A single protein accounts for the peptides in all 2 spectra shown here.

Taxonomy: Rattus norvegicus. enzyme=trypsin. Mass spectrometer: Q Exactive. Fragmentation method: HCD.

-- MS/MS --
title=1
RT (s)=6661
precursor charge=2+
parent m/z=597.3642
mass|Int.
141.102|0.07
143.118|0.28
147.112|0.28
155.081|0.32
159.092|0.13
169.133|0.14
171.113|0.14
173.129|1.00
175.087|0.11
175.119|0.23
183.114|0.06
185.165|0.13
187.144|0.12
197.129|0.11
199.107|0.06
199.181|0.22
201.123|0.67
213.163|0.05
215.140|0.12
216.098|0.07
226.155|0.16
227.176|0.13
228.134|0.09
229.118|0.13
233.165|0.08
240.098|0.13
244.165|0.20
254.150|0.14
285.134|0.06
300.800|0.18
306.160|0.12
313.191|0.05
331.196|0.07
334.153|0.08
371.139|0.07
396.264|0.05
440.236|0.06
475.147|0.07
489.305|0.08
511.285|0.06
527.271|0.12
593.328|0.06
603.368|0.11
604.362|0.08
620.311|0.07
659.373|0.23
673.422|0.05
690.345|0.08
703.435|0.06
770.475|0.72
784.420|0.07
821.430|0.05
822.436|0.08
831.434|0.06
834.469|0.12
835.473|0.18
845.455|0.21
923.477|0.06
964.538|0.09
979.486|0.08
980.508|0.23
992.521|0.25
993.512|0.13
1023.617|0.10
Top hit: GIGPVPAITGALK (confidence 98%)
Labelled peaks:
ion	m/z
a_2	143.118
y_1	147.112
b_2	171.113
b_3	228.134
y_5	489.305
y_7	673.422
y_8	770.475
y_11	1023.617

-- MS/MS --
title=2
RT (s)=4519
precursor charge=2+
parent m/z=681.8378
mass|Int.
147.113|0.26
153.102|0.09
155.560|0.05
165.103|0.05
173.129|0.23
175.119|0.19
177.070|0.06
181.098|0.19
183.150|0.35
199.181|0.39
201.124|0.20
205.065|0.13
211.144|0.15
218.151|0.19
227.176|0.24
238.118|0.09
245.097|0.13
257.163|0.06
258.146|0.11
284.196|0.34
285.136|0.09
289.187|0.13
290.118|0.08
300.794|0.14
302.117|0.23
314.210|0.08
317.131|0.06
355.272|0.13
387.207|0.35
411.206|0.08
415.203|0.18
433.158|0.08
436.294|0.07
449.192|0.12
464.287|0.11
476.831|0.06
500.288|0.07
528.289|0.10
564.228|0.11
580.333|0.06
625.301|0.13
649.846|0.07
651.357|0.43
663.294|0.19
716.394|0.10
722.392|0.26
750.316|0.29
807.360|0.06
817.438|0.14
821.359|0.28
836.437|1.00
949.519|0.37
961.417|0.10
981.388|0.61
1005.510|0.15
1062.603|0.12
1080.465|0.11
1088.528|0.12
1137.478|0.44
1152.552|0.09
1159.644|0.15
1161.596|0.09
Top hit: LPM[+15.9949]GMTAENLAAK (confidence 90%)
Labelled peaks:
ion	m/z
y_1	147.113
a_2	183.150
y_2-NH3	201.124
b_2	211.144
y_2	218.151
y_3	289.187
a_4	387.207
b_4	415.203
y_12++	625.301
parent-CH4SO++	649.846
y_7	716.394
y_8	817.438
b_9	961.417
y_10	1005.510
y_11	1152.552
Likely co-fragmented peptide: M[+15.9949]GPLINAPHLER/2 at m/z 682.36, with y_1 175.119, b_2 205.065, b_3 302.117, b_5 528.289, y_5 651.357, y_6 722.392, y_7 836.437, y_8 949.519, y_9 1062.603

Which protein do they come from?
3-ketoacyl-CoA thiolase, mitochondrial (Acaa2, P13437).

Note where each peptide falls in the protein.
LPMGMTAENLAAK (159-171), GIGPVPAITGALK (293-305).

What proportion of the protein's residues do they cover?
26 of 397 amino acid residues (7%).